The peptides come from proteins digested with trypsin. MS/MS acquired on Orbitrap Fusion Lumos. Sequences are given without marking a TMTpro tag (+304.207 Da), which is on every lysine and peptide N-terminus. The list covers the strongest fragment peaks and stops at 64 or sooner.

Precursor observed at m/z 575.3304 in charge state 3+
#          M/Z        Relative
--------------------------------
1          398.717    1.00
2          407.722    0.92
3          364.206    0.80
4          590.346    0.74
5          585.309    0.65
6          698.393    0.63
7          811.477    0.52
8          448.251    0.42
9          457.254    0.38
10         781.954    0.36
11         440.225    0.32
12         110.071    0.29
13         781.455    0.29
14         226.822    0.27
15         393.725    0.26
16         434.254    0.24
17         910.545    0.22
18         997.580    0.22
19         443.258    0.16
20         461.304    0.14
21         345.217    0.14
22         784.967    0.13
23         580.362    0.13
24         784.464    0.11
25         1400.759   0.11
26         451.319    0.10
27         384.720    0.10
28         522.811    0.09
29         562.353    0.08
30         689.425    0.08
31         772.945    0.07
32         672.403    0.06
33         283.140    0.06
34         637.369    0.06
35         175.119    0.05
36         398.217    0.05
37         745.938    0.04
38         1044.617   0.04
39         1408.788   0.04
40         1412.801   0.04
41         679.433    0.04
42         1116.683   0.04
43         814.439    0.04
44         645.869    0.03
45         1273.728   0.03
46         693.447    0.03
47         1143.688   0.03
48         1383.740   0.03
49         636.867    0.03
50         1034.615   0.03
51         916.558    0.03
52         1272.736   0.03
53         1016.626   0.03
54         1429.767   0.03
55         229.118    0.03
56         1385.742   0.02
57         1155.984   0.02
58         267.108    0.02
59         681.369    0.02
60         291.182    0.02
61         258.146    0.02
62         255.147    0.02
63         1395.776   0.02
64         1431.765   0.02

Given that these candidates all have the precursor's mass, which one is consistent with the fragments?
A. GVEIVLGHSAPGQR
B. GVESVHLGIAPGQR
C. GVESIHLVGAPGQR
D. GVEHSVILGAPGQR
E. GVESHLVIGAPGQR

(D)

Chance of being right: 0.99
Labelled peaks:
imm. H	110.07
y1	175.12
int. VE	229.12
int. EH	267.11
int. PGQ	283.14
b4²⁺	364.21
b5-H2O²⁺	398.72
b5²⁺	407.72
y4-NH3	440.23
b6-H2O²⁺	448.25
y4	457.25
b2	461.30
a3	562.35
y6	585.31
b3	590.35
y7-NH3	681.37
y7	698.39
y8	811.48
b5	814.44
y9	910.55
y10	997.58